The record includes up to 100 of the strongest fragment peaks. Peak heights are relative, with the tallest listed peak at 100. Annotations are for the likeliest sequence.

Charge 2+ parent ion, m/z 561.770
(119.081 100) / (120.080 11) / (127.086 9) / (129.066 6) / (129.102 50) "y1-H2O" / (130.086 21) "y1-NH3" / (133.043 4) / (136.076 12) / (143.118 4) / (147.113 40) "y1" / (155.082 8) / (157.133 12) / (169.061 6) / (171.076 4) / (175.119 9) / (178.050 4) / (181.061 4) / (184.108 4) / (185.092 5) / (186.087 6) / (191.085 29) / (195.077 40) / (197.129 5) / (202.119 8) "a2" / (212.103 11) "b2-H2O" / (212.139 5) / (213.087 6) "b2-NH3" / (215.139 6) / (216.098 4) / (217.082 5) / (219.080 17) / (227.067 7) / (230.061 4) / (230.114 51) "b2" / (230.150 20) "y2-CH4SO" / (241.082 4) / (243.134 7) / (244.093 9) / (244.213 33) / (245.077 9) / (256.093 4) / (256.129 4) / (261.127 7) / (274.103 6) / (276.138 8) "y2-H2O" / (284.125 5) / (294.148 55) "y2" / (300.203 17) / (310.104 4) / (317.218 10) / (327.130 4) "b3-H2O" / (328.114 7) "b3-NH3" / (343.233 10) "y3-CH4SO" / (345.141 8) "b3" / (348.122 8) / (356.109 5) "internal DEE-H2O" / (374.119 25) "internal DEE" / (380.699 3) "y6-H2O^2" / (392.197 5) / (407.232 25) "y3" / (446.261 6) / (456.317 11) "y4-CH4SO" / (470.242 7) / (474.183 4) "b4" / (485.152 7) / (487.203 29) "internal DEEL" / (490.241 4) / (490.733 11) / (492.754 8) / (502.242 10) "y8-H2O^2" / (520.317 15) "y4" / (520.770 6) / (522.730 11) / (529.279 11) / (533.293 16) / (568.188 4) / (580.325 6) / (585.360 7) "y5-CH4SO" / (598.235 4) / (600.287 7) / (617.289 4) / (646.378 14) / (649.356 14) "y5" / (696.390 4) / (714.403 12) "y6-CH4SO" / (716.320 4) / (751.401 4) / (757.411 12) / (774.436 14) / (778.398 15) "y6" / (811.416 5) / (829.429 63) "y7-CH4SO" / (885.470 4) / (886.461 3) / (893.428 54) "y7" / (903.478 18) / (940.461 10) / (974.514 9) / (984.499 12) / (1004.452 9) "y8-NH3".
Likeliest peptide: TQDEELIM[+15.9949]K
ID confidence: 99%
Not ruled out: none in contention
Monoisotopic mass: 1121.5274 Da | Explained intensity: 47% | Bonds covered: 7 of 8 | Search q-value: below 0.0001 | From protein: Rhodanese domain-containing protein (EHI_181530, C4M8R5) | Organism: Entamoeba histolytica | Precursor neutral mass: 1121.525 Da | Residues the ladder does not order: T1-Q2
Probably co-isolated: M[+15.9949]AEQISEGIK, 2+, precursor 561.28. Ions: 219.08 = b2 | 317.22 = y3 | 348.12 = b3 | 446.26 = y4 | 533.29 = y5 | 646.38 = y6 | 774.44 = y7 | 903.48 = y8 | 974.51 = y9

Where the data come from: Organism(s): Entamoeba histolytica HM-1:IMSS. Conditions of this sample: strain: HM-1:IMSS; material: trophozoites; genotype: HA-EhRacM overexpression; treatment: DSP crosslinking; medium: BIS medium; extract: anti-HA co-immunoprecipitation eluate. Proteins were proteolysed with trypsin. MS used: Orbitrap Fusion Lumos.